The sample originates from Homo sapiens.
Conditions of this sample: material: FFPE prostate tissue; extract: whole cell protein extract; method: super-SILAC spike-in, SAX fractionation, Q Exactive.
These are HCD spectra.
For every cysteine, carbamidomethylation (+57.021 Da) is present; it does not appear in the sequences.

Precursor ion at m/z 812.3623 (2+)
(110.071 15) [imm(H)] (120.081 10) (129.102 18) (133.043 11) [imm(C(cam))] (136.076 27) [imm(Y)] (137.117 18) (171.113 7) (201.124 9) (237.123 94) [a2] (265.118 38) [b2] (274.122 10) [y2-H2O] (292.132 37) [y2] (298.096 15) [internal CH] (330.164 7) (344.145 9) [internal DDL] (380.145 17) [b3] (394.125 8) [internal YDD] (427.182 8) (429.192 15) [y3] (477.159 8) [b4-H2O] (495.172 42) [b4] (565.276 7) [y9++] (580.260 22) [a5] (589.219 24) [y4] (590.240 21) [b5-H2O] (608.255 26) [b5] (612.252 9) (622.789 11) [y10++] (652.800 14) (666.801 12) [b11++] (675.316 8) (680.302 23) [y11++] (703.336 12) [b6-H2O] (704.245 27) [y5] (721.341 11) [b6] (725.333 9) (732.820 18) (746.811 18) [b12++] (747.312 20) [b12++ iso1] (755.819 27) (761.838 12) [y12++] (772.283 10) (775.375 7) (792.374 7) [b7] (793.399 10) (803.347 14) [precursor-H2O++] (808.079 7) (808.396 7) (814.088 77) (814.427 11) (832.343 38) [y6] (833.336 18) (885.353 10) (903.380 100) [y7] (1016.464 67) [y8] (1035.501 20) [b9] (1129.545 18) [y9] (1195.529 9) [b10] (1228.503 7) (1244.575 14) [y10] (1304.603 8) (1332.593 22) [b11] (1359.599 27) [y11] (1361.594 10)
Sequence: TYDDLLAKDCHCI - very high, 99%
PTMs: only the fixed ones; Chemical formula: C68H106N18O24S2; Intensity explained: 73%; Species: Homo sapiens; Neutral mass: 1622.710 Da; Order not fixed by the main ion series: none